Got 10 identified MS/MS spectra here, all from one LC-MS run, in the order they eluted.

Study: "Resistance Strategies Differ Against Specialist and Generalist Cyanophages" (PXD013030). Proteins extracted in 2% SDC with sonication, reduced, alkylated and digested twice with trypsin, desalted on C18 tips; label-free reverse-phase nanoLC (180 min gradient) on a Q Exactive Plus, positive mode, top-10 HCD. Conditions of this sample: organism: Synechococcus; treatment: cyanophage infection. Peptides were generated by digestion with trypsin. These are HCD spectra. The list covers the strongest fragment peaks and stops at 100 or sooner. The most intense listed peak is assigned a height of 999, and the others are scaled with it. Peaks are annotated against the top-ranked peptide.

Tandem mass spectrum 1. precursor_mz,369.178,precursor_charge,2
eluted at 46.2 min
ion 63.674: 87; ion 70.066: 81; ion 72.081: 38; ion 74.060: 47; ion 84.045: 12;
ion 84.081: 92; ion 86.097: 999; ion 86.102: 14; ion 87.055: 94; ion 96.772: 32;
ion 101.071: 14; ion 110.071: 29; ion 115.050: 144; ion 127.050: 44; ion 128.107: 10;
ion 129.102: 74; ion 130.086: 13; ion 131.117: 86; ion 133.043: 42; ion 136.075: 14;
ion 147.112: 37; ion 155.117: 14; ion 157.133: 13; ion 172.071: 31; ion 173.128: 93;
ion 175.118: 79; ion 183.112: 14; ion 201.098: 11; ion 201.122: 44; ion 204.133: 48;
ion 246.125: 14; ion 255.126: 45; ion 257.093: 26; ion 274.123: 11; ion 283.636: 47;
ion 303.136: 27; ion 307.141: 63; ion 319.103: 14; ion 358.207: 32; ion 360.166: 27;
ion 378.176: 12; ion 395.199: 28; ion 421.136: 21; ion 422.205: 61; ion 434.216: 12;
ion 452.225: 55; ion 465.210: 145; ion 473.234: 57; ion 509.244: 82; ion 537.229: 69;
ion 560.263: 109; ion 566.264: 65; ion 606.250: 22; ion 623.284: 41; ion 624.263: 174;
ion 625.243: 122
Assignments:
147.112 y1 +K
204.133 y2 +G
422.205 y4 +AM(+15.99)
537.229 y5 +D
624.263 y6 +S
201.122 b2 +LS
129.102 y1-H2O
130.086 y1-NH3
358.207 y4-CH4SO
473.234 y5-CH4SO
560.263 y6-CH4SO
606.250 y6-H2O
183.112 b2-H2O
173.128 a2
421.136 internal SDAM(+15.99)
84.081 Imm-K-NH3
86.097 Imm-L/I
Potential peptides: {"LSDAM(+15.99)GK": "99%"}
Mods: oxidation on M5
Bond coverage: 5 of 6

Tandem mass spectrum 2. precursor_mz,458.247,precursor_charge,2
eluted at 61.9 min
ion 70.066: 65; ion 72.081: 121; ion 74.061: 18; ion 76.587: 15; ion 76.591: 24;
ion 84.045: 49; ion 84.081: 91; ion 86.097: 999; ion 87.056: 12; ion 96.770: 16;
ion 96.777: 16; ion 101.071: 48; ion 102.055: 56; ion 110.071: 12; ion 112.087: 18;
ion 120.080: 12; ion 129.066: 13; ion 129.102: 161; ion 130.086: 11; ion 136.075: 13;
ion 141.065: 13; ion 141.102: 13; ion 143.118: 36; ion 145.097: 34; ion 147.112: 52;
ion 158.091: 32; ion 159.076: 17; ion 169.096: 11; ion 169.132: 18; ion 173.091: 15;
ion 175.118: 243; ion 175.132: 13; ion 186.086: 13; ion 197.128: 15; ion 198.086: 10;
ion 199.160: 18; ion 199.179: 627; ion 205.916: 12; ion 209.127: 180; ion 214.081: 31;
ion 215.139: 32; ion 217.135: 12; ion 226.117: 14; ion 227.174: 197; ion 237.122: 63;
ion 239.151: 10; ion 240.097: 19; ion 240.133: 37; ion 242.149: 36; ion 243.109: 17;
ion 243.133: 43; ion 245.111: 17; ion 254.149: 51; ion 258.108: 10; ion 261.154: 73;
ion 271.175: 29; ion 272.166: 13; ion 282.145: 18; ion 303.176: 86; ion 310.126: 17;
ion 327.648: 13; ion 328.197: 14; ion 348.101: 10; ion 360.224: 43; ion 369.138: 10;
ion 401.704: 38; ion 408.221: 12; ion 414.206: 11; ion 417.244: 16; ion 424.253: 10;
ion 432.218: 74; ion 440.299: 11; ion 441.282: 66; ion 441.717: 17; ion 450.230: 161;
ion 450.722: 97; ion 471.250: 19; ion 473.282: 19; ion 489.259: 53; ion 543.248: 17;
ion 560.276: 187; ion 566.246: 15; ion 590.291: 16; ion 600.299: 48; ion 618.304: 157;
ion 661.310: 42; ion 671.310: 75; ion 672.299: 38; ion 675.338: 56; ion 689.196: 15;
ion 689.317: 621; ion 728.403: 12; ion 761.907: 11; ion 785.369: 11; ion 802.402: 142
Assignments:
175.118 y1 +R
303.176 y2 +Q
432.218 y3 +E
560.276 y4 +Q
689.317 y5 +E
802.402 y6 +L
401.704 y6(2+)
227.174 b2 +LL
158.091 y1-NH3
414.206 y3-H2O
543.248 y4-NH3
671.310 y5-H2O
785.369 y6-NH3
199.179 a2
215.139 internal LE-CO
240.097 internal EQ-H2O
243.133 internal LE
258.108 internal EQ
84.045 Imm-E-H2O
86.097 Imm-L/I
101.071 Imm-Q
102.055 Imm-E
112.087 Imm-R-NH3
Potential peptides: {"LLEQEQR": "99%"}
Mods: none
Bond coverage: 6 of 6

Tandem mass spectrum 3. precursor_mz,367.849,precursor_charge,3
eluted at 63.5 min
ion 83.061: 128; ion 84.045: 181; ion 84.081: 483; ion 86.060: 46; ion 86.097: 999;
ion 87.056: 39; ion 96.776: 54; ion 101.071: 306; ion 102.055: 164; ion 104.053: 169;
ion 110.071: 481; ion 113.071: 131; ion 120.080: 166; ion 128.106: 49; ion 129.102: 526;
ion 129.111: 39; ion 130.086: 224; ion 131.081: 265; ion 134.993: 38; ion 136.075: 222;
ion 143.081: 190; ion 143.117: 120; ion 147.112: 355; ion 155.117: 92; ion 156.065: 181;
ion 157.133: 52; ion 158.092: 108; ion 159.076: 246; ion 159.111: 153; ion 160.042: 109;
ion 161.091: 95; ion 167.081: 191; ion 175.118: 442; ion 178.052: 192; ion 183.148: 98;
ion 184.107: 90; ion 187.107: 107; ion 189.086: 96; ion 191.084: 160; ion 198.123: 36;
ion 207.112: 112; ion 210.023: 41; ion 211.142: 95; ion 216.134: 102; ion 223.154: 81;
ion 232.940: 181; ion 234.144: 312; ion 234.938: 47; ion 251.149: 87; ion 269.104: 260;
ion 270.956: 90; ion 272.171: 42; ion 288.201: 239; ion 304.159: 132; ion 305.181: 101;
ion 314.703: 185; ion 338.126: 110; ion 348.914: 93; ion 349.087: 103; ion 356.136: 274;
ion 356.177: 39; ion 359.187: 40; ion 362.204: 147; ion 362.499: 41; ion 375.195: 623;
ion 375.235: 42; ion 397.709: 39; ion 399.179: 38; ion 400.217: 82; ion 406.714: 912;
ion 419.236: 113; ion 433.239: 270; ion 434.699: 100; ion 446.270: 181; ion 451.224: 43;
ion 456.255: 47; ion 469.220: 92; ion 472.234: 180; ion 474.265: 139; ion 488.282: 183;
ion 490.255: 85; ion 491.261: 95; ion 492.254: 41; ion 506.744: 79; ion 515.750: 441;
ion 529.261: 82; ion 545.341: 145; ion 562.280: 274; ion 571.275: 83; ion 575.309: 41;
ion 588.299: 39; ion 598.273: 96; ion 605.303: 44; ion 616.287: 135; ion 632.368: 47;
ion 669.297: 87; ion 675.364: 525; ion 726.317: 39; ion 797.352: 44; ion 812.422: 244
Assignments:
147.112 y1 +K
234.144 y2 +S
305.181 y3 +A
362.204 y4 +G
433.239 y5 +A
562.280 y6 +E
675.364 y7 +L
812.422 y8 +H
406.714 y8(2+)
472.234 y9(2+) +M
515.750 y10(2+) +S
159.076 b2 +AS
669.297 b6
797.352 b8 +AG
399.179 b8(2+)
434.699 b9(2+) +A
129.102 y1-H2O
130.086 y1-NH3
216.134 y2-H2O
397.709 y8-H2O(2+)
506.744 y10-H2O(2+)
131.081 a2
223.154 internal HL-CO
251.149 internal HL
269.104 internal MH
338.126 internal SMH-H2O
356.136 internal SMH
451.224 internal HLEA
469.220 internal SMHL
84.045 Imm-E-H2O
84.081 Imm-K-NH3
86.097 Imm-L/I
102.055 Imm-E
104.053 Imm-M
110.071 Imm-H
Potential peptides: {"ASMHLEAGASK": "99%"}
Mods: none
Bond coverage: 10 of 10
Probably mixed in: KVGDESLAER, charge 3, m/z 368.53; its peaks: y1 175.118, y2 304.159, y3 375.195, b4 400.217, y4 488.282, b5 529.261, y5 575.309, b6 616.287

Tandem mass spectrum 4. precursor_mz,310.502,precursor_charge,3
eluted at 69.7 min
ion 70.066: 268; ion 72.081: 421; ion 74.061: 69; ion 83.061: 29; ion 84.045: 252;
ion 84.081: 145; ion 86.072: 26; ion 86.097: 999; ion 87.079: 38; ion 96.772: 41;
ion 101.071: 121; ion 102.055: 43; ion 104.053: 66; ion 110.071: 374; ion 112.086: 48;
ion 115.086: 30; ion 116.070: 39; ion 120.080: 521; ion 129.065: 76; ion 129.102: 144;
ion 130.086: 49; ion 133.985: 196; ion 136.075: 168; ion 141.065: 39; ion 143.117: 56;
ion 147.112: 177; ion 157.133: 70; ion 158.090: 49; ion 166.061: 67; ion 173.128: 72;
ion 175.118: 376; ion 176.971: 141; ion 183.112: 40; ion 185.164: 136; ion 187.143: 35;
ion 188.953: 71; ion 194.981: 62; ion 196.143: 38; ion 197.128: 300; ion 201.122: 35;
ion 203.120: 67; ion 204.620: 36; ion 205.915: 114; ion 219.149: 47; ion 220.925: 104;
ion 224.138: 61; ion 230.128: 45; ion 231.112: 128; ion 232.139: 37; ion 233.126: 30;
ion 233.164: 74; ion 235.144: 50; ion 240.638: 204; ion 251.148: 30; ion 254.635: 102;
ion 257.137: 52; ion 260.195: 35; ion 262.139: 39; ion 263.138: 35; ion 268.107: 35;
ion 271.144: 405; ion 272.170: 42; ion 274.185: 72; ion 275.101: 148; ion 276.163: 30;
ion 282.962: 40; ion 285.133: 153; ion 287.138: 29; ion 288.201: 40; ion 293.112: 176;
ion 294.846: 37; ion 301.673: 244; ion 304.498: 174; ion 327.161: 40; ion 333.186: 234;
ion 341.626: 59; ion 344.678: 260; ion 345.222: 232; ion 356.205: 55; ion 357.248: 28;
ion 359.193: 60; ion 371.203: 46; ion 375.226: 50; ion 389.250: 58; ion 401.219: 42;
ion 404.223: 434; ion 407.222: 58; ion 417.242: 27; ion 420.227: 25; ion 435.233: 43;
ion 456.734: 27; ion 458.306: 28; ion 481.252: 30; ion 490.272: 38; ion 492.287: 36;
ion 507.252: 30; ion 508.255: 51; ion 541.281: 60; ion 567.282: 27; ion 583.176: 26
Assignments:
175.118 y1 +R
276.163 y2 +T
333.186 y3 +G
404.223 y4 +A
541.281 y5 +H
271.144 y5(2+)
344.678 y6(2+) +F
401.219 y7(2+) +L
158.090 y1-NH3
262.139 y5-H2O(2+)
224.138 b2-H2O
371.203 b3-H2O
254.635 b4-H2O(2+)
101.071 a1
304.498 prec-H2O(3+)
74.061 Imm-T
84.045 Imm-Q-NH3
86.097 Imm-L/I
110.071 Imm-H
112.086 Imm-R-NH3
120.080 Imm-F
Potential peptides: {"QLFHAGTR": "99%"}
Mods: none
Bond coverage: 7 of 7

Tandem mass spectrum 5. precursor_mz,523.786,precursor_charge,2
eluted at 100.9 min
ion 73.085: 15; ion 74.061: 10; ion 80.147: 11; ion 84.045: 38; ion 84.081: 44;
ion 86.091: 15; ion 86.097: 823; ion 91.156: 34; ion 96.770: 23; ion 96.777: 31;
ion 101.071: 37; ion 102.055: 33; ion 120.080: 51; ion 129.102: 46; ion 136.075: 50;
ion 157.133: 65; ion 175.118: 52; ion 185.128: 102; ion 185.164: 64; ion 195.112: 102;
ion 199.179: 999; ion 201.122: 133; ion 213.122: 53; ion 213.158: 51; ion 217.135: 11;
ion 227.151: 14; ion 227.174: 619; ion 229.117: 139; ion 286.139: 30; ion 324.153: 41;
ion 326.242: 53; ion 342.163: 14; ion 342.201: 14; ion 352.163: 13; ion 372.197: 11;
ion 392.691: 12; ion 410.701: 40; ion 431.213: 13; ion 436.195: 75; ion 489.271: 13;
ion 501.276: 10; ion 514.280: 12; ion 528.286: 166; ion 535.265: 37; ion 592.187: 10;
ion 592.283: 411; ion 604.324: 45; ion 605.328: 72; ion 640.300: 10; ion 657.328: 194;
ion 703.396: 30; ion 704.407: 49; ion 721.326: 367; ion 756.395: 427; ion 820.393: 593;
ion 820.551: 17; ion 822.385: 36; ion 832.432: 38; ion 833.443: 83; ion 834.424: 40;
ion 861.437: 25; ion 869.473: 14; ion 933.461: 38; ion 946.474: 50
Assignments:
175.118 y1 +R
436.195 y3 +NM(+15.99)
535.265 y4 +V
592.283 y5 +G
721.326 y6 +E
820.393 y7 +V
410.701 y7(2+)
227.174 b2 +LI
326.242 b3 +V
372.197 y3-CH4SO
528.286 y5-CH4SO
657.328 y6-CH4SO
352.163 y6-H2O(2+)
756.395 y7-CH4SO
869.473 y8-CH4SO
199.179 a2
185.164 internal IV-CO
201.122 internal VE-CO
213.158 internal IV
229.117 internal VE
286.139 internal VEG
342.201 internal IVE
84.045 Imm-E-H2O
86.097 Imm-L/I
102.055 Imm-E
Potential peptides: {"LIVEGVNM(+15.99)R": "99%"}
Mods: oxidation on M8
Bond coverage: 6 of 8

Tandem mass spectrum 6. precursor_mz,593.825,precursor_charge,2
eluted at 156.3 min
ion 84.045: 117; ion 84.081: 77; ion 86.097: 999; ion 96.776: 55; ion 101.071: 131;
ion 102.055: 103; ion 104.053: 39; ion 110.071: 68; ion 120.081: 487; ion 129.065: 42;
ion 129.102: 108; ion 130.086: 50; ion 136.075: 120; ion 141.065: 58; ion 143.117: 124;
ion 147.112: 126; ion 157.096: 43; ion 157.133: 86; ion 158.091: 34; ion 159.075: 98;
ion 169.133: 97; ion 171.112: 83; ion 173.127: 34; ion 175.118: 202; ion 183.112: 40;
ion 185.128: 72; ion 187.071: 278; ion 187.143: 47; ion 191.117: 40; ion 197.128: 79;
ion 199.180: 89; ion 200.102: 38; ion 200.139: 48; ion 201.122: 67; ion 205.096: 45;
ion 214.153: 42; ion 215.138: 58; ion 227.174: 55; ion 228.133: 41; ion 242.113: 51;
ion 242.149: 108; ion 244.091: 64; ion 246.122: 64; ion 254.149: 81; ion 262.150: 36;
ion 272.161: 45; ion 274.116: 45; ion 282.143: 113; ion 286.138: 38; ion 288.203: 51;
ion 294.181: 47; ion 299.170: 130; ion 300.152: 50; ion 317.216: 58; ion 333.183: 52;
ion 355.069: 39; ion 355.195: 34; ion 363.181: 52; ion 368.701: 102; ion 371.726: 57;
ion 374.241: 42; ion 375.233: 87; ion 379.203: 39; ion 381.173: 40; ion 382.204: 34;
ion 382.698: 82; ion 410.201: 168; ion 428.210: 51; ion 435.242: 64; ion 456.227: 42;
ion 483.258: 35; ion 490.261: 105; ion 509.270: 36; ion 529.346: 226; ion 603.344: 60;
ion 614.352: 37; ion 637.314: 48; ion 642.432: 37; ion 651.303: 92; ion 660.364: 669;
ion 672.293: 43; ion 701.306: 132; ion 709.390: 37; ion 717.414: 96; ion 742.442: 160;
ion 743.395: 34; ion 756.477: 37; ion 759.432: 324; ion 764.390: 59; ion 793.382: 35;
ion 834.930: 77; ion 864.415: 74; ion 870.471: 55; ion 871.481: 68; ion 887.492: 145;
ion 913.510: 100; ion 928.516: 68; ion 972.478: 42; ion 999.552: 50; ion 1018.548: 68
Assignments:
175.118 y1 +R
262.150 y2 +S
375.233 y3 +L
490.261 y4 +D
603.344 y5 +L
660.364 y6 +G
759.432 y7 +V
887.492 y8 +Q
187.071 b2 +EG
300.152 b3 +L
428.210 b4 +Q
158.091 y1-NH3
870.471 y8-NH3
435.242 y8-H2O(2+)
282.143 b3-H2O
410.201 b4-H2O
509.270 b5-H2O
102.055 a1
159.075 a2
272.161 a3
286.138 internal GLD
299.170 internal GLQ
84.045 Imm-E-H2O
86.097 Imm-L/I
101.071 Imm-Q
Potential peptides: {"EGLQVGLDLSR": "99%"}
Mods: none
Bond coverage: 9 of 10

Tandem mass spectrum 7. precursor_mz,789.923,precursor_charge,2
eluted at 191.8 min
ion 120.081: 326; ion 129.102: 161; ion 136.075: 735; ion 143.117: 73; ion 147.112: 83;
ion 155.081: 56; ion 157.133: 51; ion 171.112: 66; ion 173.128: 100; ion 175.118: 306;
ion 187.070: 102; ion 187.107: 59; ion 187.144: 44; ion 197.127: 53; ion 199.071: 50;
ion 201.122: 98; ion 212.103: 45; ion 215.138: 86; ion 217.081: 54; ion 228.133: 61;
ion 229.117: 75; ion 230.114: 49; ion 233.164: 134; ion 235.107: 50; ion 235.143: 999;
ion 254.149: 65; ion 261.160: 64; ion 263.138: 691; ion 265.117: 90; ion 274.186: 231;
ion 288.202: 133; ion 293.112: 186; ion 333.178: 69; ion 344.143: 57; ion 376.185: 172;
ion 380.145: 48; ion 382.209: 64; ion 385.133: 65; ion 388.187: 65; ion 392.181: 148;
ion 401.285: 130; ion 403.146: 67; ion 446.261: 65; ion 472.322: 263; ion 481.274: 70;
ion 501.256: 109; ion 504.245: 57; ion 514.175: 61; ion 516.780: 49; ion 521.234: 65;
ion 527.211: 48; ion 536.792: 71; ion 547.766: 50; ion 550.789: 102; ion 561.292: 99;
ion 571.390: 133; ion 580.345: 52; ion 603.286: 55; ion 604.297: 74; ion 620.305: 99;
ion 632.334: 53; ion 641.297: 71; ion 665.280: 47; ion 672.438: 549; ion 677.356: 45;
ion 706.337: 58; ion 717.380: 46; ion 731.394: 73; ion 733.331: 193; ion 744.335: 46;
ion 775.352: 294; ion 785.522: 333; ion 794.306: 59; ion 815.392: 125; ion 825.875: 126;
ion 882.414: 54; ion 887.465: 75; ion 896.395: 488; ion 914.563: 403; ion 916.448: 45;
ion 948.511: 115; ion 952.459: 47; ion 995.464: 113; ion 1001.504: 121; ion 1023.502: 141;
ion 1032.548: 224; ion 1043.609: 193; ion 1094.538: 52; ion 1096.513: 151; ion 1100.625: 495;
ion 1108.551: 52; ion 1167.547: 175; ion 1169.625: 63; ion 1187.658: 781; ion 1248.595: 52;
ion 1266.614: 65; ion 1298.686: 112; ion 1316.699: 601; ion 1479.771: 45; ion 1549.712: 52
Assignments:
175.118 y1 +R
288.202 y2 +L
401.285 y3 +L
472.322 y4 +A
571.390 y5 +V
672.438 y6 +T
785.522 y7 +I
914.563 y8 +E
1043.609 y9 +E
1100.625 y10 +G
1187.658 y11 +S
1316.699 y12 +E
1479.771 y13 +Y
263.138 b2 +VY
392.181 b3 +E
665.280 b6 +SGE
1298.686 y12-H2O
235.143 a2
143.117 internal VA-CO
171.112 internal VA
173.128 internal TV-CO
187.070 internal GE
187.144 internal IT-CO
197.127 internal IT-H2O
199.071 internal ES-H2O
201.122 internal TV
215.138 internal IT
217.081 internal ES
265.117 internal YE-CO
293.112 internal YE
380.145 internal YES
403.146 internal ESGE
136.075 Imm-Y
Potential peptides: {"VYESGEEITVALLR": "99%"}
Mods: none
Bond coverage: 13 of 13

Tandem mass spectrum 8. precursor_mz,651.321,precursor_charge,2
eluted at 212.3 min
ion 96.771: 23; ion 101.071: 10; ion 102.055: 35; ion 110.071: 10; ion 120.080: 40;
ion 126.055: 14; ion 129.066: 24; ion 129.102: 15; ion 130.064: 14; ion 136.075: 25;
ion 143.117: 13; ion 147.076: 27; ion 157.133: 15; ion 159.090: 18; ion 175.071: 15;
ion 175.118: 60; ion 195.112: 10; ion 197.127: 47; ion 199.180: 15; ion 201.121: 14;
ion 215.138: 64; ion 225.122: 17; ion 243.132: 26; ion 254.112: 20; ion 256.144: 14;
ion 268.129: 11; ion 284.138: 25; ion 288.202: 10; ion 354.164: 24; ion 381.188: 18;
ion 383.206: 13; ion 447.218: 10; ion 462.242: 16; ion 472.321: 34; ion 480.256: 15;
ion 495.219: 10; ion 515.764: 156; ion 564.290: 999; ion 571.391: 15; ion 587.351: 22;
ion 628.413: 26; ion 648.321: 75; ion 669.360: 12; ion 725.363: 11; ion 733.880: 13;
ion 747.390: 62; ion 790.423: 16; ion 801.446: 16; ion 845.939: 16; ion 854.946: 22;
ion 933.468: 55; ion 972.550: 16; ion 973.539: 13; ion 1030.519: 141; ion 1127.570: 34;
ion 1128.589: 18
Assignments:
175.118 y1 +R
462.242 y3 +TW
648.321 y4 +W
747.390 y5 +V
933.468 y6 +W
1030.519 y7 +P
515.764 y7(2+)
1127.570 y8 +P
564.290 y8(2+)
175.071 b2 +SS
254.112 b3-H2O
147.076 a2
195.112 internal PP
256.144 internal PW-CO
284.138 internal PW
381.188 internal PPW
383.206 internal PWV
480.256 internal PPWV
159.090 Imm-W
Potential peptides: {"SSPPWVWTWR": "99%"}
Mods: none
Bond coverage: 7 of 9

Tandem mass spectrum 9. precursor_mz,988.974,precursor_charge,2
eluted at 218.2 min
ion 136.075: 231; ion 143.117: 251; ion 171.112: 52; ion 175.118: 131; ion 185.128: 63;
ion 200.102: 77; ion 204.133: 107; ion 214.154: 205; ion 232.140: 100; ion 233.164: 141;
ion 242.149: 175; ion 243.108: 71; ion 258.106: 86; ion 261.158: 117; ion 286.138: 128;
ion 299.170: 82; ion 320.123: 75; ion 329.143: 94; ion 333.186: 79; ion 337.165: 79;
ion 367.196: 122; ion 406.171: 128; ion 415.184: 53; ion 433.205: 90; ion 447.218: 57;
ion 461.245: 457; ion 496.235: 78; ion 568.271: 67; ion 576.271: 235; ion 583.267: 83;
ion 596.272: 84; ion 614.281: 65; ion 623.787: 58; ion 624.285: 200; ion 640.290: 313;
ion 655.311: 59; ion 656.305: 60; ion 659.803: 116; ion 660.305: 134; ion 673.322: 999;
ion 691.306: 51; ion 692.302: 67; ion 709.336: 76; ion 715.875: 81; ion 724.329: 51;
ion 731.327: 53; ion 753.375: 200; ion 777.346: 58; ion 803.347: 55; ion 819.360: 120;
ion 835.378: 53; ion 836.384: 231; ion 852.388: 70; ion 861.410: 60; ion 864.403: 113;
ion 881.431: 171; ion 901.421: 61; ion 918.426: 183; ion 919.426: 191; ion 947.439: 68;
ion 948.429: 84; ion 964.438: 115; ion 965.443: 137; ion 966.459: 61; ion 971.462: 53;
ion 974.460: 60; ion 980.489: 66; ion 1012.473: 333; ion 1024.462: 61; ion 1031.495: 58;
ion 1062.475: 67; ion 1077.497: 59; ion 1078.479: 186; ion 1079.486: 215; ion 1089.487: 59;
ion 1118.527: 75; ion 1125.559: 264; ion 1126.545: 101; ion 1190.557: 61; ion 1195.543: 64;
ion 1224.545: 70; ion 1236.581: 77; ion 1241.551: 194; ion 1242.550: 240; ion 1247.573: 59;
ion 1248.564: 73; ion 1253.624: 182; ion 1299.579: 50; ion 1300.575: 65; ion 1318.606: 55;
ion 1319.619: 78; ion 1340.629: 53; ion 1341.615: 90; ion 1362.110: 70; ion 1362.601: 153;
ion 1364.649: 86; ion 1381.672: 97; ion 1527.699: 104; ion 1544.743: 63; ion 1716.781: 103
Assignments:
204.133 y2 +GK
367.196 y3 +Y
496.235 y4 +E
583.267 y5 +S
640.290 y6 +G
753.375 y7 +L
881.431 y8 +Q
1012.473 y9 +M
1125.559 y10 +L
1253.624 y11 +Q
1381.672 y12 +Q
1544.743 y13 +Y
1716.781 y15 +GD
261.158 b2 +LF
433.205 b4 +GD
596.272 b5 +Y
724.329 b6 +Q
852.388 b7 +Q
864.403 y8-NH3
1236.581 y11-NH3
1364.649 y12-NH3
1527.699 y13-NH3
1079.486 b9-NH3
233.164 a2
568.271 a5
299.170 internal QLG
320.123 internal FGD
136.075 Imm-Y
Potential peptides: {"LFGDYQQLMQLGSEYGK": "99%"}
Mods: none
Bond coverage: 13 of 16

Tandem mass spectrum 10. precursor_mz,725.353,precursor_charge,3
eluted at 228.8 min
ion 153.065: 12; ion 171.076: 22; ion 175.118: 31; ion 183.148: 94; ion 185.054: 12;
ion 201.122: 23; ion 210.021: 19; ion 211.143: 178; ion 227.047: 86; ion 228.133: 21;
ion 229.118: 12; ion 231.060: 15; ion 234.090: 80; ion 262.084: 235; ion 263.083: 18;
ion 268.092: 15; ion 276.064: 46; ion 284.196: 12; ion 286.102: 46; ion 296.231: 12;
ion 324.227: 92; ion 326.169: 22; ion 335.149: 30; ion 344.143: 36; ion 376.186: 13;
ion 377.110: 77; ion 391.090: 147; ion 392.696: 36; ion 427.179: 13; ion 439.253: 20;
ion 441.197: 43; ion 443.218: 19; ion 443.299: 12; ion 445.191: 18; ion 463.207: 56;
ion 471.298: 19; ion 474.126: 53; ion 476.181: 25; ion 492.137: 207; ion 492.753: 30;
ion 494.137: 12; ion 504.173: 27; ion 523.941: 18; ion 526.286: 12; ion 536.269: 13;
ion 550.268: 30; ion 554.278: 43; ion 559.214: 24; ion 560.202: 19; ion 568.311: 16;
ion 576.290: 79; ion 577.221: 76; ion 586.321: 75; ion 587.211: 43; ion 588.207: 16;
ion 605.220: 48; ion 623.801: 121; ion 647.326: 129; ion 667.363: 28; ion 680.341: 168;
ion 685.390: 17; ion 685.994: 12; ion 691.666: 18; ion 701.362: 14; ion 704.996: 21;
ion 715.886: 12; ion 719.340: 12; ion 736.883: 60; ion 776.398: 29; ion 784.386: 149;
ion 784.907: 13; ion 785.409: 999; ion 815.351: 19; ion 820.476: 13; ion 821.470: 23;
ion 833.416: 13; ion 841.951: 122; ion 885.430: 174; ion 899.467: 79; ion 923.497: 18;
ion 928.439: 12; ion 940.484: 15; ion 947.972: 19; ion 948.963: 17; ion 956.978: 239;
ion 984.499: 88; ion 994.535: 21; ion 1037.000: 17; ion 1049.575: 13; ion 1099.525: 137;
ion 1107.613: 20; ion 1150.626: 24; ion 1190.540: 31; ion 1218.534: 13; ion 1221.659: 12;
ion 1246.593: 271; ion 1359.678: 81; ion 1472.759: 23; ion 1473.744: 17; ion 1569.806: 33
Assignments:
175.118 y1 +R
335.149 y2 +C(+57.02)
463.207 y3 +Q
576.290 y4 +L
647.326 y5 +A
784.386 y6 +H
392.696 y6(2+)
885.430 y7 +T
443.218 y7(2+)
984.499 y8 +V
492.753 y8(2+)
1099.525 y9 +D
550.268 y9(2+)
1246.593 y10 +F
623.801 y10(2+)
1359.678 y11 +I
680.341 y11(2+)
1472.759 y12 +L
736.883 y12(2+)
1569.806 y13 +P
785.409 y13(2+)
841.951 y14(2+) +L
899.467 y15(2+) +D
956.978 y16(2+) +D
1037.000 y17(2+) +C(+57.02)
691.666 y17(3+)
262.084 b2 +TC(+57.02)
377.110 b3 +D
492.137 b4 +D
605.220 b5 +L
815.351 b7 +PL
928.439 b8 +I
1190.540 b10 +FD
776.398 y13-H2O(2+)
947.972 y16-H2O(2+)
474.126 b4-H2O
587.211 b5-H2O
234.090 a2
577.221 a5
719.340 prec-H2O(3+)
183.148 internal LP-CO
201.122 internal VT
211.143 internal LP
229.118 internal DL
231.060 internal DD
276.064 internal C(+57.02)D
324.227 internal LPL
326.169 internal DLP
344.143 internal DDL
376.186 internal IFD
391.090 internal C(+57.02)DD
439.253 internal DLPL
441.197 internal DDLP
504.173 internal C(+57.02)DDL
586.321 internal PLIFD
685.390 internal PLIFDV
Potential peptides: {"TC(+57.02)DDLPLIFDVTHALQC(+57.02)R": "99%"}
Mods: carbamidomethylation on C2 and carbamidomethylation on C17
Bond coverage: 17 of 17